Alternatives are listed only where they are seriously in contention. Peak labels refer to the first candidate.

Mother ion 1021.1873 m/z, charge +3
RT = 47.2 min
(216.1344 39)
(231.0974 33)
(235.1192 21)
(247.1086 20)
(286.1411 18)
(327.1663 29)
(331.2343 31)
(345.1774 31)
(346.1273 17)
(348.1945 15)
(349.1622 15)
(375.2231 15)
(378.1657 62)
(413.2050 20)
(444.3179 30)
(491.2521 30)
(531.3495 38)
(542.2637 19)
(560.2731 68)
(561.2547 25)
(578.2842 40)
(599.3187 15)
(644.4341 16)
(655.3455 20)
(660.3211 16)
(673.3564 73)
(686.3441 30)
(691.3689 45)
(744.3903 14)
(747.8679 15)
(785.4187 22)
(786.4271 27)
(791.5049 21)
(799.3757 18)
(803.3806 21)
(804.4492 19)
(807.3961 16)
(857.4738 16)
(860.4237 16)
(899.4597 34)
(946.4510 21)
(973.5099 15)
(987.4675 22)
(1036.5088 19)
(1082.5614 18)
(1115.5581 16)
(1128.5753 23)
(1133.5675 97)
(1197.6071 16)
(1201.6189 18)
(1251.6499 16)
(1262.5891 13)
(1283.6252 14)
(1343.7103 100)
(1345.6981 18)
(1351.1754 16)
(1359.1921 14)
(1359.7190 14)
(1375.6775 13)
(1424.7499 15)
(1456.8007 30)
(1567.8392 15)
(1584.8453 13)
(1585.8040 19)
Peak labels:
y3	375.2231
y5	599.3187
y6	686.3441
y7	785.4187
y8	899.4597
y9	1036.5088
y10	1133.5675
y12	1343.7103
y13	1456.8007
y14	1584.8453
y20 2+	1201.6189
y23 2+	1359.1921
b2	216.1344
b3	345.1774
b5	561.2547
b6	660.3211
b7	807.3961
b11	1283.6252
b13 2+	803.3806
y10-H2O	1115.5581
y14-NH3	1567.8392
y17-NH3 2+	973.5099
b3-H2O	327.1663
int ESE	346.1273
int PHN	349.1622
Suggested sequence: SKESEVFYELAH[Carbamidomethyl]QLPLPHNVSSHLDK
P(correct): 80%
Could also be: SKESEVFYE[Carbamidomethyl]LAHQLPLPHNVSSHLDK - 5%
Source protein: Hypoxia-inducible factor 1-alpha (HIF1A, Q16665)
Protein positions: 31-56

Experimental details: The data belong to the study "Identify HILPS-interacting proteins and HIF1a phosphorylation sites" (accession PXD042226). Biological source: Homo sapiens. Sample details: material: in vitro kinase reaction (recombinant GST-HIF1a); treatment: kinase: PLK1 K82R (kinase-dead control). Digestion protease: trypsin. Fragmentation was carried out by HCD, with Q Exactive as the instrument.